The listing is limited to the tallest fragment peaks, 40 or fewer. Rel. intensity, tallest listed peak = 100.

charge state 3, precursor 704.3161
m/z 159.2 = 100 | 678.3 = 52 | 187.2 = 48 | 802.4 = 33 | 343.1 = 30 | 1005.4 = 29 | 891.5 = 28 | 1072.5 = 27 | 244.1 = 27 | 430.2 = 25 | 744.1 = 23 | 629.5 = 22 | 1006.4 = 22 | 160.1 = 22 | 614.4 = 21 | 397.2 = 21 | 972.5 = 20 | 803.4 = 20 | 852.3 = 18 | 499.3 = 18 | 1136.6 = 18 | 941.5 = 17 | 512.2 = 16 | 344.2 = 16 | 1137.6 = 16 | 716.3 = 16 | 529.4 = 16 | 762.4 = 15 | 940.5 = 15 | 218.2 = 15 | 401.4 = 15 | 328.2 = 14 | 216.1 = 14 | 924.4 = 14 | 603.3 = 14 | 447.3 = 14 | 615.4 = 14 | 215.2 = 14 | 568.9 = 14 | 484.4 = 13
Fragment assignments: y2 +AK 218.2, y6 678.3, y8 +NV 891.5, y9 +N 1005.4, y10 +M 1136.6, y10^2+ 568.9, b2 +SV 187.2, b4 +NE 430.2, b5 +V 529.4, y3-H2O 328.2, b5-NH3 512.2, immonium W 159.2, y9 M+1 1006.4, y10 M+1 1137.6
Assignment: SVNEVMEWMNNVM[Oxidation]NAQAK
Confidence: 0.90
Mods: oxidation on M13 | Formula: C87H139N25O30S3 | Matched intensity: 46% | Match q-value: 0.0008 | Observed mass: 2109.926 Da | Residues the ladder does not order: S1-V2, N3-E4, M6-W8, N11-V12, M13-Q16, A17-K18

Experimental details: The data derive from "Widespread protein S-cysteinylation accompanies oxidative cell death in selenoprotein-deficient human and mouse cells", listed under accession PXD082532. Species listed for the study: Homo sapiens and Mus musculus. The protease here was trypsin. Instrument used: Orbitrap Fusion Lumos. Fragmentation used: HCD. Low-resolution MS/MS; allow 0.5 m/z on fragment masses.